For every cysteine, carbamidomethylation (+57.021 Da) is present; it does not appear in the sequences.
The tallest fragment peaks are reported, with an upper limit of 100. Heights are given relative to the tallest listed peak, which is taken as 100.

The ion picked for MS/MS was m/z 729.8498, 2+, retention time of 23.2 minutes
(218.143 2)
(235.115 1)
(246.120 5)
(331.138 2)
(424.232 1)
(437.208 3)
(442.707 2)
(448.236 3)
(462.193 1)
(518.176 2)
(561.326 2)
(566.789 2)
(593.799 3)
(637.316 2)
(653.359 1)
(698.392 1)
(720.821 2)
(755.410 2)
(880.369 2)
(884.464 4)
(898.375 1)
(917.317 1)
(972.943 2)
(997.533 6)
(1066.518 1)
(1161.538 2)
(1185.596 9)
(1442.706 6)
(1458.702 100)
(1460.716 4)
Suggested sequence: CIGMLEGHLSSVR 99%
Calculated mass: 1457.7119 Da; Error: -18.4 ppm; Bonds covered: 7 of 12; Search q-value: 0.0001; Protein: Mitochondrial division protein 1 (PDIGIT_LOCUS15324, A0A9W4UTL6); Location: 365-377; Species: Periconia digitata; Precursor neutral mass: 1457.685 Da; Residues the ladder does not order: C1-I2, L9-R13
Fragment assignments:
ion	m/z
b3	331.138
b4	462.193
y5	561.326
y6	698.392
y7	755.410
b8-H2O	880.369
y8	884.464
b8	898.375
y9	997.533
y11	1185.596
precursor	1458.702

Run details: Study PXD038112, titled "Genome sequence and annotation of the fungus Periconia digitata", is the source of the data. The sample analysed here came from Periconia digitata. Recorded for this sample: strain: Y3 (CNCM I-4278); material: mycelium. Digestion enzyme: trypsin. Instrument: timsTOF Pro.